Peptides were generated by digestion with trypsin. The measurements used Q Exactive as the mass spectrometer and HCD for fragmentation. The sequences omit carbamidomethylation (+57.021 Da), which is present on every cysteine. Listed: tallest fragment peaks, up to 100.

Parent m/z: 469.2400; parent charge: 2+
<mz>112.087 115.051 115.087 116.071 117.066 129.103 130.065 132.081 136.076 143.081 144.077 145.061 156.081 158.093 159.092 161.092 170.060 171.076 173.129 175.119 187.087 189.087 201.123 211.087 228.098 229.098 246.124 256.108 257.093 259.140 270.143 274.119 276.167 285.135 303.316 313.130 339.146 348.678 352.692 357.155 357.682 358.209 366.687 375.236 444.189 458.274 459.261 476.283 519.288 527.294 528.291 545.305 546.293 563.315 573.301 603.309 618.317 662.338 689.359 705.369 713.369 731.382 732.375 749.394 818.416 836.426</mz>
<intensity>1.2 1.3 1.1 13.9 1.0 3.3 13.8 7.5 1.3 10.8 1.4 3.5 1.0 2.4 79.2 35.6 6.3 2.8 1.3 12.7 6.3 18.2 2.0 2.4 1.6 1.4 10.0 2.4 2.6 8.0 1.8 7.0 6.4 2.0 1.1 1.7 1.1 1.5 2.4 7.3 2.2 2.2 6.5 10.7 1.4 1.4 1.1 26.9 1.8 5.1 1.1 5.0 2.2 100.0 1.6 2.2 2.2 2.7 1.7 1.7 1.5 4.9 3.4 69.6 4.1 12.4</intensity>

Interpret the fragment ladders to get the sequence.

The neutral mass of the precursor (m/z 469.2400, 2+) is 936.465 Da.

y series, C-terminal residue first, counted from water plus a proton (19.018):
y1 175.119: +156.101 = R
y2 276.167: +101.048 = T
y3 375.236: +99.069 = V
y4 476.283: +101.047 = T
y5 563.315: +87.032 = S
y6 749.394: +186.079 = W
y7 836.426: +87.032 = S
End of the y ladder to MH+: 101.05 = T

The spectrum matches TSWSTVTR, whose calculated mass is 936.466 Da.

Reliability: 99%
Identified fragments: y1 +R = 175.119, y2 +T = 276.167, y3 +V = 375.236, y4 +T = 476.283, y5 +S = 563.315, y6 +W = 749.394, y7 +S = 836.426, b2 +TS = 189.087, y1-NH3 = 158.093, y2-NH3 = 259.140, y3-NH3 = 358.209, y4-H2O = 458.274, y5-H2O = 545.305, y5-NH3 = 546.293, y6-H2O = 731.382, y6-NH3^2 = 366.687, y7-H2O = 818.416, b2-H2O = 171.076, b3-H2O = 357.155, b4-H2O = 444.189, a2 = 161.092, int. TV-CO = 173.129, int. TV = 201.123, int. SW-CO = 246.124, int. SW-H2O = 256.108, int. SW = 274.119, immonium R-NH3 = 112.087, immonium W = 159.092